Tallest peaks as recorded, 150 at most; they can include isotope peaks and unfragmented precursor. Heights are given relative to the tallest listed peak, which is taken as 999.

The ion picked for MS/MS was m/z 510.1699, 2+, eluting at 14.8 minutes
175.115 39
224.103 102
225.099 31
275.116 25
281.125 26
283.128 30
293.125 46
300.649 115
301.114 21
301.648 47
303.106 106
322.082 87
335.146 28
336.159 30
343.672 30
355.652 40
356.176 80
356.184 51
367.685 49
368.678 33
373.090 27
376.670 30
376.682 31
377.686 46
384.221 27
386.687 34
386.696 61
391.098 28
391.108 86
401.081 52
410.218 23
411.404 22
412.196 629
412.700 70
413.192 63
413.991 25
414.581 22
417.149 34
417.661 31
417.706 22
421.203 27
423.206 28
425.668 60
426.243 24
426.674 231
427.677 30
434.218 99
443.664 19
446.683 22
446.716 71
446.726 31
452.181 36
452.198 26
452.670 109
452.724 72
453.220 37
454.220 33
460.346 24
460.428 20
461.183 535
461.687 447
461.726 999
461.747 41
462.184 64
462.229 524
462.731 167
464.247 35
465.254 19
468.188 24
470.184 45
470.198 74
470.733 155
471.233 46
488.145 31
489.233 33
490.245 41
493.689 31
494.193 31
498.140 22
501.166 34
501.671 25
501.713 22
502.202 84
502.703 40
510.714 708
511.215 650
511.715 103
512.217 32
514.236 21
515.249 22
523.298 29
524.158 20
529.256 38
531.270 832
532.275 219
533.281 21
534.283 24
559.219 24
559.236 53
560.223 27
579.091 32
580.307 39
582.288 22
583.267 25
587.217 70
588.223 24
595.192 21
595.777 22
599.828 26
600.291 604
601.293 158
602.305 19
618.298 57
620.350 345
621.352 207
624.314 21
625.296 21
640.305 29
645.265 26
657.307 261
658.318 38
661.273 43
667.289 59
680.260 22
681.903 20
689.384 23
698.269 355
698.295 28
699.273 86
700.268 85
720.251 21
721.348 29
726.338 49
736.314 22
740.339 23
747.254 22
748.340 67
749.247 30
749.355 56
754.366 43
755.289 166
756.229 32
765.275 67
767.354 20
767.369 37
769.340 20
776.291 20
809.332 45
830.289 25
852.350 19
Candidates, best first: {"S[Phospho]PGS[Phospho]PVC[Carbamidomethyl]R": 0.99}
Modifications: phosphorylation on S1, phosphorylation on S4 and carbamidomethylation on C7; Molecular formula: C34H60N12O18P2S; Error: -9.0 ppm; Share of listed intensity explained: 35%; Bond coverage: 6 of 7; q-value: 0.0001; Protein: Glucocorticoid-induced transcript 1 protein (GLCCI1, Q86VQ1); Observed mass: 1018.325 Da
Fragment matches:
- b3-H3PO4, 224.103
- y5-H3PO4++, 300.649
- b3, 322.082
- y2, 335.146
- y7-H3PO4++, 377.686
- b4-H3PO4, 391.098
- y7++, 426.674
- y3, 434.218
- prec-H3PO4++, 461.183
- prec-H3PO4++ M+1, 461.687
- prec-H2O++, 501.166
- prec-H2O++ M+1, 501.671
- internal S[Phospho]PVC[Carbamidomethyl], 524.158
- y4, 531.270
- y4 M+1, 532.275
- y4 M+2, 533.281
- b6-H3PO4, 587.217
- b6-H3PO4 M+1, 588.223
- y5-H3PO4, 600.291
- y5-H3PO4 M+1, 601.293
- y6-H3PO4, 657.307
- y5-H2O, 680.260
- y5, 698.269
- y5 M+1, 699.273
- b7-H3PO4, 747.254
- y7-H3PO4, 754.366
- y6, 755.289
- y7, 852.350

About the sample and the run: The sample derives from Homo sapiens. Protein cleavage by trypsin. Acquisition instrument: autoflex.